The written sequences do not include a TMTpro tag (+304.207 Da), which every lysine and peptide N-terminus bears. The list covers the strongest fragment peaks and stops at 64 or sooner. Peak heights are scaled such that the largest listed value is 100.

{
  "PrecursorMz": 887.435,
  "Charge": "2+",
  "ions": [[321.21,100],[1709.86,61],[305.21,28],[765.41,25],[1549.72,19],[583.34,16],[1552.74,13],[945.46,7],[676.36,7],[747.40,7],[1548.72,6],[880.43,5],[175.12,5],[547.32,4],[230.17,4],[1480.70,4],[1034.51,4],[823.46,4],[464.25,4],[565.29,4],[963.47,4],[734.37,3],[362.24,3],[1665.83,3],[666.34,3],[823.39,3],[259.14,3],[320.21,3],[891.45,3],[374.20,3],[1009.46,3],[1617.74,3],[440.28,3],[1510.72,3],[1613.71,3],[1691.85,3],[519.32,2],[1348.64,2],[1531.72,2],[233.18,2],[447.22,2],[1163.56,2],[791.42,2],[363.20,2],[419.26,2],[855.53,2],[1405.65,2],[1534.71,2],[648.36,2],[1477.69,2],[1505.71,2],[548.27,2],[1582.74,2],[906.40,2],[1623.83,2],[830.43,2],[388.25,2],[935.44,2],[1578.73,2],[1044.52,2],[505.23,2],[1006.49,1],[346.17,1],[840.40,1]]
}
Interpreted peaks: 305.21 (tag ion); 765.41 (y7); 945.46 (b7-CH4SO); 676.36 (b4); 747.40 (b5); 880.43 (y8); 175.12 (y1); 547.32 (b3); 1034.51 (y10-CH4SO); 464.25 (y4); 565.29 (y5); 963.47 (y9-CH4SO); 362.24 (b1); 666.34 (y6); 259.14 (y2-NH3); 374.20 (y7-H2O²⁺); 1009.46 (b7); 519.32 (a3); 1348.64 (y13-CH4SO); 447.22 (y4-NH3); 1163.56 (y11-CH4SO); 363.20 (y3); 419.26 (b2); 648.36 (a4); 548.27 (y5-NH3); 830.43 (b6-CH4SO); 1044.52 (b8-CH4SO); 505.23 (y9-H2O²⁺); 346.17 (y3-NH3)
Shortlist:
* GGQEAM(ox)DVTTTSTR (very high, 99%)
PTMs: oxidation on M6; Chemical formula: C64[13C]7H121N19[15N]2O29S; Calculated monoisotopic mass: 1772.8535 Da; Cleavages seen: 12 of 13; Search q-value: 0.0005; Protein match: Eukaryotic translation initiation factor 3 subunit I (Eif3i, Q9QZD9); Location: 248-261; Precursor neutral mass: 1772.855 Da; Order taken from the database: S12-T13

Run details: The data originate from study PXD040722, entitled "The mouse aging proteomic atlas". Organism of origin: Mus musculus. The digesting enzyme was trypsin. The data come from Orbitrap Fusion Lumos.